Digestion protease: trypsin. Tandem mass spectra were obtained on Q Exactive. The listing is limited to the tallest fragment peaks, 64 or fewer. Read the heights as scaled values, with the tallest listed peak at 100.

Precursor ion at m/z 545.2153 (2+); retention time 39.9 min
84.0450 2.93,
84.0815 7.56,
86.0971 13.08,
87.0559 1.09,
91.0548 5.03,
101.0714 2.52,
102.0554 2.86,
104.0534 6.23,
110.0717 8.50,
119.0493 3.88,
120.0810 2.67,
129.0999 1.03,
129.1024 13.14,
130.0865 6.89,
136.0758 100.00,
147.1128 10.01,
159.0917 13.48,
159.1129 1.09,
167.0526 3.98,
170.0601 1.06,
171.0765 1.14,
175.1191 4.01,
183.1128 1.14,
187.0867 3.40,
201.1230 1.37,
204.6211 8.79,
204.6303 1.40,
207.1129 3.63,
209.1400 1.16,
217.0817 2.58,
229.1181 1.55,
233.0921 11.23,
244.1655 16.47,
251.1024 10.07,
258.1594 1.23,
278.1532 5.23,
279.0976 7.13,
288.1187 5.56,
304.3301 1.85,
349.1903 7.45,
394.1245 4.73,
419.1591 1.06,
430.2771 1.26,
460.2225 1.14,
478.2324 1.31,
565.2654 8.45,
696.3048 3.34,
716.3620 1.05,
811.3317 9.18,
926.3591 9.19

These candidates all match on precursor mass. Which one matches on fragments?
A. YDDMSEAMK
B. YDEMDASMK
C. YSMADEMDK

Answer A: YDDMSEAMK. Looking at matched b and y ions, we get 10 for A, 5 for B and 3 for C.

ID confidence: 0.99
Ions assigned:
| m/z | ion |
|---|---|
| 84.05 | immonium E-H2O |
| 84.08 | immonium K-NH3 |
| 102.06 | immonium E |
| 104.05 | immonium M |
| 129.10 | y1-H2O |
| 130.09 | y1-NH3 |
| 136.08 | immonium Y |
| 147.11 | y1 |
| 217.08 | internal SE |
| 251.10 | a2 |
| 278.15 | y2 |
| 279.10 | b2 |
| 288.12 | internal SEA |
| 349.19 | y3 |
| 394.12 | b3 |
| 419.16 | internal MSEA |
| 460.22 | y4-H2O |
| 478.23 | y4 |
| 565.27 | y5 |
| 696.30 | y6 |
| 811.33 | y7 |
| 926.36 | y8 |